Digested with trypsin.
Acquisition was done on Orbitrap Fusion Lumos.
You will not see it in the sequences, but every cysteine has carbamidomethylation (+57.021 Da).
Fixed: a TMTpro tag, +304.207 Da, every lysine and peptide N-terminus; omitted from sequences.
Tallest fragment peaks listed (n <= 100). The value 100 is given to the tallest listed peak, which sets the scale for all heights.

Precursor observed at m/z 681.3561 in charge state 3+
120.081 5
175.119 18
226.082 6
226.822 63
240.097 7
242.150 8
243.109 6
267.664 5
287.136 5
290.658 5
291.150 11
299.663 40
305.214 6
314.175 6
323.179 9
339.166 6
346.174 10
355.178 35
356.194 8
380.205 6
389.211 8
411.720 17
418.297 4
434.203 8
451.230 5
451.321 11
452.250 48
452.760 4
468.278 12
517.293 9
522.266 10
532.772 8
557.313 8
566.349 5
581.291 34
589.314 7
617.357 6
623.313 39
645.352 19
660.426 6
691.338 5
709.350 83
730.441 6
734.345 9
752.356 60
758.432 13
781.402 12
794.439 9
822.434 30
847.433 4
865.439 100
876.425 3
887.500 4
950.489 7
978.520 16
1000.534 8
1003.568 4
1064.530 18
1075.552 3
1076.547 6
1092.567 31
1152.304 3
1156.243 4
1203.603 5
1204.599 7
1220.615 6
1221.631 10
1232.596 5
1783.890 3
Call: M[Oxidation]Q[Deamidated]QLQNIIETAFER 98%
Mods: oxidation on M1 and deamidation on Q2; Elemental formula: C82[13C]7H145N21[15N]2O29S; Mass error: -0.5 ppm; Matched intensity: 63%; Cleavages seen: 12 of 13; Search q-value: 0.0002; Neutral mass: 2041.046 Da; Residues the ladder does not order: F12-E13
Fragment assignments: 865.439 y7 | 709.350 b3 | 752.356 y6 | 452.250 b1 | 623.313 y5 | 581.291 b2 | 1092.567 y9 | 822.434 b4 | 645.352 b3-CH4SO | 175.119 y1 | 1064.530 b6 | 978.520 y8 | 758.432 b4-CH4SO | 522.266 y4 | 517.293 b2-CH4SO | 794.439 a4 | 734.345 y6-H2O | 1000.534 b6-CH4SO | 242.150 internal-QL | 356.194 internal-LQN | 434.203 y3-NH3 | 950.489 b5 | 1220.615 y10 | 305.214 cleaved tag | 243.109 internal-QN | 691.338 b3-H2O | 287.136 y2-NH3 | 120.081 imm F | 451.230 y3 | 1203.603 y10-NH3 | 847.433 y7-H2O